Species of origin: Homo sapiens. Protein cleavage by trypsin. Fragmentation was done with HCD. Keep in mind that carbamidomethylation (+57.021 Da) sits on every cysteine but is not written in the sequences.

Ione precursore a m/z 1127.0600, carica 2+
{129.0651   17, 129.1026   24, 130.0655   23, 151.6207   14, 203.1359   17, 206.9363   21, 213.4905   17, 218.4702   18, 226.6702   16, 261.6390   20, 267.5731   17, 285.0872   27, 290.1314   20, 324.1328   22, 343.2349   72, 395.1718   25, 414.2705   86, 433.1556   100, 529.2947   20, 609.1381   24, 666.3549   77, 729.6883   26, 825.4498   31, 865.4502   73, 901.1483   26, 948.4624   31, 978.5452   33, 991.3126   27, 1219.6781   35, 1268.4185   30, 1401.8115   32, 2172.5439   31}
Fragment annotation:
mz,ion
343.2349,y3
414.2705,y4
529.2947,y5
666.3549,y6
865.4502,y8
978.5452,y9
1219.6781,y11
433.1556,b3
129.1026,y1-H2O
290.1314,a2
Best candidate: MWDLSSNQAIQIAQHDAPVK at M+1
Estimated confidence: 0.90
Formula: C98H154N28O31S | Calculated monoisotopic mass: 2251.1056 Da | Bond coverage: 8 of 19 | Source protein: mRNA export factor RAE1 (RAE1, P78406) | Organism: Homo sapiens | Residues the ladder does not order: M1-D3, L4-A9, I10-Q11, A13-Q14, P18-K20